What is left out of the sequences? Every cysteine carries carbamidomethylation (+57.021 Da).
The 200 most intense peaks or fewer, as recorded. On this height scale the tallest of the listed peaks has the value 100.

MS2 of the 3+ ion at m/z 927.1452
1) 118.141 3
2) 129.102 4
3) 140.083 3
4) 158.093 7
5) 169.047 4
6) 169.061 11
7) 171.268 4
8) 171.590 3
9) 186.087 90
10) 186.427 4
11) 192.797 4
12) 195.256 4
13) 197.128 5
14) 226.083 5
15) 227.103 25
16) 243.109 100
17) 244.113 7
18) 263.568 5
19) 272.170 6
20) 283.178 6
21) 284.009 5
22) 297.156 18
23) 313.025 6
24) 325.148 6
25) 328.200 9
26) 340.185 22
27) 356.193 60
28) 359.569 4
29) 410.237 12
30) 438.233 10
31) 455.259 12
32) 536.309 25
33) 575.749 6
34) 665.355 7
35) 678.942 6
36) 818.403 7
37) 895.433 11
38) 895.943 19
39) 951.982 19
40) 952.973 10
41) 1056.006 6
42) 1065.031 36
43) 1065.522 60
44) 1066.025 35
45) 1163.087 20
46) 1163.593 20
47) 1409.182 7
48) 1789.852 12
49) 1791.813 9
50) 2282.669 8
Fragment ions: 536.309 y4; 665.355 y5; 818.403 y14(2+); 1789.852 y16; 895.433 y16(2+); 951.982 y17(2+); 1065.031 y19(2+); 1163.087 y21(2+); 186.087 b2; 243.109 b3; 356.193 b4; 455.259 b5; 129.102 y1-H2O; 1056.006 y19-H2O(2+); 169.061 b2-NH3; 226.083 b3-NH3; 438.233 b5-NH3; 158.093 a2; 328.200 a4; 197.128 int(VP); 227.103 int(PE); 283.178 int(PGK); 340.185 int(PEL); 244.113 b3 isotope; 895.943 y16(2+) isotope; 1163.593 y21(2+) isotope
Candidate sequences:
1. NAGLVPVPELPGKSTFFGTSDEFIEK (fairly high, 90%)
Formula: C128H195N29O40
Calculated mass: 2778.4116 Da
Error: +0.8 ppm
Share of listed intensity explained: 71%
Bond coverage: 10 of 25
Organism: Homo sapiens
Stretches of unproven order: N1-A2, P6-V7, P8-E9, P11-G12, K13-D21, F23-K26

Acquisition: The sample analysed here came from Homo sapiens. Proteins were proteolysed with trypsin. Precursors were fragmented using HCD.